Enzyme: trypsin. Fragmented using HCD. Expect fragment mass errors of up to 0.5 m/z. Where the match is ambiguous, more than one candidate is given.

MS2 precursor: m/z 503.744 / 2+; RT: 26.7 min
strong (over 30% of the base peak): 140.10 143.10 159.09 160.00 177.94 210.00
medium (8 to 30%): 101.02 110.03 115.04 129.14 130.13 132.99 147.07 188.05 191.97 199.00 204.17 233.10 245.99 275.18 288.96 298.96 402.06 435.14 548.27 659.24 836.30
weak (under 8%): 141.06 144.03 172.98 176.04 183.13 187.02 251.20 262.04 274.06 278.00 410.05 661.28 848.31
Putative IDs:
  (carb)-DSVNISNSK, 85%
Elemental formula: C39H67N13O18
Monoisotopic mass: 1005.4727 Da
Backbone bonds with an ion: 6 of 8
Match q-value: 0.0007
Neutral mass: 1005.473 Da
Stretches of unproven order: V3-N4, N7-S8
Assignments: b1 (159.09), y1-H2O (129.14), y1 (147.07), b6 (659.24), y5 (548.27), y4 (435.14), b2 (245.99), y8 (848.31)